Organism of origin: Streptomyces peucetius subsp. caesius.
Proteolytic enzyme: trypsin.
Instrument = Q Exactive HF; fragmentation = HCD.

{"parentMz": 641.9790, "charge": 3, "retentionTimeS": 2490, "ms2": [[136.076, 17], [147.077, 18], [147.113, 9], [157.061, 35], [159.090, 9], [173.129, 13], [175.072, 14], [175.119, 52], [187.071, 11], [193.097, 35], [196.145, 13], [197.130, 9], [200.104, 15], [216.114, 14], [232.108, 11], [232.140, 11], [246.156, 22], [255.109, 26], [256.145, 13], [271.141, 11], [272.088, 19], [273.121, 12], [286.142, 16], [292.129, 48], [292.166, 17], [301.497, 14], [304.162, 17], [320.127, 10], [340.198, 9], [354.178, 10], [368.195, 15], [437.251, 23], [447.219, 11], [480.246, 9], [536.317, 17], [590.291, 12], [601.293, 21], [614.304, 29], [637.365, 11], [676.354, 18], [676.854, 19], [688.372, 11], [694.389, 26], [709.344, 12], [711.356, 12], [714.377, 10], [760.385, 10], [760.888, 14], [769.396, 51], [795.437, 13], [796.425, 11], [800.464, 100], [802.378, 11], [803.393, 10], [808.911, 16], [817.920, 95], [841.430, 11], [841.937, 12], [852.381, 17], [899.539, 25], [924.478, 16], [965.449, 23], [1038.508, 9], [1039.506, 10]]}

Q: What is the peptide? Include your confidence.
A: SSDPWGRVDETGTVYVR 99%

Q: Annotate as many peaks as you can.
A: y1 +R = 175.12; y3 +YV = 437.25; y4 +V = 536.32; y5 +T = 637.37; y6 +G = 694.39; y7 +T = 795.44; y8 +E = 924.48; y9 +D = 1039.51; y12++ +GRV = 676.35; y13++ +W = 769.40; y14++ +P = 817.92; b2 +SS = 175.07; y13-H2O++ = 760.39; y14-H2O++ = 808.91; b2-H2O = 157.06; b3-H2O = 272.09; a2 = 147.08; internal PWGRVD = 711.36; immonium Y = 136.08; immonium W = 159.09; y12++ isotope = 676.85; y13-H2O++ isotope = 760.89

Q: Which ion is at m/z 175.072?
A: You are looking at b2 at m/z 175.072, which corresponds to the first 2 residues (SS), charge 1+.

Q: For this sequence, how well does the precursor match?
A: theoretical_mz=641.9780; error=+1.5 ppm.

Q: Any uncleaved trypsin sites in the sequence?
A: 1 altogether: after R7.

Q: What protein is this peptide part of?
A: DUF349 domain-containing protein (OGH68_06205, A0ABY6I2P8), residues 2 to 18.